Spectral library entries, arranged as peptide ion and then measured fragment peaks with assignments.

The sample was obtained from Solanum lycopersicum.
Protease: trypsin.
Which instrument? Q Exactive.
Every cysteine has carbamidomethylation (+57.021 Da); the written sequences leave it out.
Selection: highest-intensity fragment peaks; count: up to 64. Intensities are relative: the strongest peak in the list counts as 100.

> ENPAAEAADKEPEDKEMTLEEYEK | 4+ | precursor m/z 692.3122
-----
129.102,100 y1-H2O
820.873,89 y13++
1043.496,86
226.083,76 b2-H2O
169.097,69 internal PA
1042.477,68 y8
141.102,61 internal PA-CO
911.437,59 y7
199.071,53
209.055,52
240.134,48 internal PAA
697.303,47 y5
342.166,45
914.468,45
841.716,44 y22+++
244.093,42 b2
243.098,41
810.384,40 y6
629.339,39
631.540,36 y22++++
1171.522,35 y9
272.172,35
631.793,35 y22++++ iso1
147.113,34 y1
843.429,33
439.218,32 y3
136.076,32 immonium Y
1640.730,32 y13
471.210,31
272.125,30 internal AAE
323.134,30 b3-H2O
258.146,29 y2-H2O
369.178,29 internal PAAE
181.061,29
568.259,28 y4
1077.994,26 y18++
1007.456,25
201.087,24 internal AE
809.371,23 y21+++
130.086,23 y1-NH3
394.173,23 b4-H2O
626.280,23
883.418,22
1178.033,21 y20++
515.247,21
715.323,21
558.299,20
226.119,20
227.066,20 b2-NH3
143.082,20 internal AA
216.098,20 a2
756.343,19
276.156,19 y2
811.870,19 y13-H2O++
719.000,19 y18+++
244.129,19 internal DK
1143.518,18
657.285,18
173.092,18 internal AE-CO
470.227,17 internal DKEP
728.408,17
457.252,17
1213.561,17 y21++
157.061,17
-----
Assignment confidence: confident, 99%

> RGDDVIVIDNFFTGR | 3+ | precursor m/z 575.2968
-----
656.336,100 b6
543.252,77 b5
120.081,63 immonium F
444.180,54 b4
755.404,53 b7
856.390,47 y7
480.257,46 y4
741.368,38 y6
727.408,28 a7
969.481,27 y8
628.339,25 a6
143.118,14
110.072,12
136.076,10
185.165,10
175.119,9 y1
129.102,9
463.233,8 y4-NH3
850.486,8 b8-H2O
225.783,8
952.457,8 y8-NH3
232.141,7 y2
-----
Assignment confidence: confident, 99%

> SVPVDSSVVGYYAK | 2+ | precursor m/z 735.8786
-----
169.134,100 internal VP-CO
1088.526,88 y10
919.461,57
159.113,46 a2
197.129,44 internal VP
676.377,32
1187.595,30 y11
601.298,29 y5
1042.529,27
1133.559,27
284.125,26
973.498,26 y9
312.155,26 internal PVD
700.367,25 y6
642.826,25 y12++
886.465,19 y8
651.330,19
1284.658,18 y12
832.396,17
381.215,15 y3
129.102,14 y1-H2O
1018.527,14
147.113,13 y1
136.076,13 immonium Y
799.434,12 y7
1228.599,12
218.150,12 y2
862.446,12
355.198,11
175.119,11
1204.598,11
187.108,11 b2
888.421,10
1301.653,10
272.172,10
620.324,9
567.277,9 b6-H2O
399.188,9 internal PVDS
1055.538,8
169.097,8 b2-H2O
187.071,8
214.155,8
1070.504,8
183.149,7
141.102,7
143.118,7
120.081,7
708.320,7
486.219,7 internal PVDSS
833.411,6
226.118,5
383.192,5
679.336,5
410.203,4
382.208,4
718.328,4
817.392,4
841.408,3
726.873,3 prec-H2O++
187.144,3
544.277,3 y4
1001.534,3
468.209,3
130.086,3 y1-NH3
-----
Assignment confidence: confident, 99%

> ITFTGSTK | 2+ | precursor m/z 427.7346
-----
244.166,100
640.332,75 y6
370.719,70
187.144,68 a2
741.372,68 y7
169.134,59
493.261,58 y5
544.309,56
120.081,56 immonium F
643.377,50
129.103,45 y1-H2O
197.128,38 b2-H2O
147.113,38 y1
392.214,35 y4
497.271,32
143.118,30
142.123,30
398.204,30
221.129,26 internal TF-CO
248.161,25 y2
740.433,22
215.139,22 b2
175.119,21
136.076,20
130.086,20 y1-NH3
301.151,18
469.277,18
335.192,17 y3
226.155,17
249.123,16 internal TF
203.128,15
475.252,14 y5-H2O
110.071,12
622.323,12 y6-H2O
684.362,11
211.145,11
723.367,11 y7-H2O
202.082,7
288.135,7
183.149,7
329.147,6
400.267,6
284.161,5
231.113,5 internal TF-H2O
139.112,5
556.308,4
310.176,4
186.123,4
751.356,4
299.173,4
380.194,4
480.252,4
458.204,4
374.204,4 y4-H2O
708.321,4
334.175,4
230.150,4 y2-H2O
312.181,4
361.717,4
604.312,4
171.113,4
311.137,3
228.097,3
129.066,3
-----
Assignment confidence: confident, 99%